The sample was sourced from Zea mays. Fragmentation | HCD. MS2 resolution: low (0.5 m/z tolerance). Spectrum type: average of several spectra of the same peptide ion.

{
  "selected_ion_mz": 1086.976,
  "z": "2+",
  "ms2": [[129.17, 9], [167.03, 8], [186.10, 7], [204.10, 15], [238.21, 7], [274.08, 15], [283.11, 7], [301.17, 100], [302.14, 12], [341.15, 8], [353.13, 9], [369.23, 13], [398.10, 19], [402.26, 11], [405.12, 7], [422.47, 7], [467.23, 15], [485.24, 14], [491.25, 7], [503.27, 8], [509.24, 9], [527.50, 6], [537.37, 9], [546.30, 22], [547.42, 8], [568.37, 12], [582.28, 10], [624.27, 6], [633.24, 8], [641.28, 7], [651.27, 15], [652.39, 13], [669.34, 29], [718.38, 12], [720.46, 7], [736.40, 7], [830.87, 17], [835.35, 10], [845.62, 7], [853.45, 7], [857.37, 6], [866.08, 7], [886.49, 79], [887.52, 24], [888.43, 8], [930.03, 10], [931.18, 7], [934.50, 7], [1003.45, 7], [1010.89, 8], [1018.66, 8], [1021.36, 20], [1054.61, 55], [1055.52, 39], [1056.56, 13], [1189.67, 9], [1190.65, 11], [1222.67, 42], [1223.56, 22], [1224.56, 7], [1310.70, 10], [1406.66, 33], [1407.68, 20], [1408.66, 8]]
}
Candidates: {"TDGAASPS(ph)PSPAPAPAGDGSTPGK": 0.70, "TDGAAS(ph)PSPSPAPAPAGDGSTPGK": 0.25}
Same sequence; the site is what is uncertain.
Fragment annotation (top candidate): y1-H2O at 129.17, y2-H2O at 186.10, y2 at 204.10, b3 at 274.08, y3-H2O at 283.11, y3 at 301.17, b5-H2O at 398.10, y4 at 402.26, b6-H2O at 485.24, b6 at 503.27, y6 at 546.30, y6 M+1 at 547.42, b7-H2O at 582.28, b8-H3PO4 at 669.34, y8 at 718.38, b10-H3PO4 at 853.45, y20-H3PO4 2+ at 866.08, y10 at 886.49, y10 M+1 at 887.52, y22-H3PO4 2+ at 930.03, b12-H3PO4 at 1021.36, y12 at 1054.61, y12 M+1 at 1055.52, b14-H3PO4 at 1189.67, y14 at 1222.67, y14 M+1 at 1223.56, y16 at 1406.66, y16 M+1 at 1407.68